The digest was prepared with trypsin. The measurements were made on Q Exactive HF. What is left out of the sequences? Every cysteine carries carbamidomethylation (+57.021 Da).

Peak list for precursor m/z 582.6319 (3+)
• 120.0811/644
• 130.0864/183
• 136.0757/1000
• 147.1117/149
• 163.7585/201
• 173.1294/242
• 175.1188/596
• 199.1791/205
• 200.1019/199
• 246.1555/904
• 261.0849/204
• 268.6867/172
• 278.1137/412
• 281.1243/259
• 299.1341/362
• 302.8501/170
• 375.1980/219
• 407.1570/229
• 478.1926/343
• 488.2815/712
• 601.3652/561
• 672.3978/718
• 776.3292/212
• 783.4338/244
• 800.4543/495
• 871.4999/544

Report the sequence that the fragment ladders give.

The neutral mass calculated from the precursor m/z 582.6319 and charge 3+ is 1744.874 Da.

y ladder as read from the C-terminus, with water plus a proton (19.018) as the base:
y1 175.1188: +156.1010 = R
y2 246.1555: +71.0367 = A
y3 375.1980: +129.0425 = E
y4 488.2815: +113.0835 = L/I
y5 601.3652: +113.0837 = L/I
y6 672.3978: +71.0326 = A
y7 800.4543: +128.0565 = Q
y8 871.4999: +71.0456 = A
What remains between the final y ion and the whole peptide (MH+)? 874.38 = an open gap

b ladder as read from the N-terminus, with a proton (1.007) as the base:
b2 278.1137: +277.1064 = possibly N + Y (order not shown)
b3 407.1570: +129.0433 = E
b4 478.1926: +71.0356 = A

b 478.1926 plus y 871.4999 differs from the neutral mass plus two protons by 397.20 = an open gap

Together the steps give [277.1064]EA[397.20]AQALLEAR, with each open stretch written as its mass. Mass does not tell L from I, so L stands for either.

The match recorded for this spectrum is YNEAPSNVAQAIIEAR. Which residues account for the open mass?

Gap 277.1064 -> YN (277.106)
Gap 397.20 -> PSNV (397.196)
Calculated mass 1744.874 Da; observed 1744.874 Da.

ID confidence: almost certain
Peak assignments:
immonium Y 136.0757
y2 246.1555
y6 672.3978
y4 488.2815
y1 175.1188
y5 601.3652
y8 871.4999
y7 800.4543
b2 278.1137
int PSN 299.1341
b4 478.1926
int PSN-H2O 281.1243
y7-NH3 783.4338
b3 407.1570
y3 375.1980
b2-NH3 261.0849
int AQ 200.1019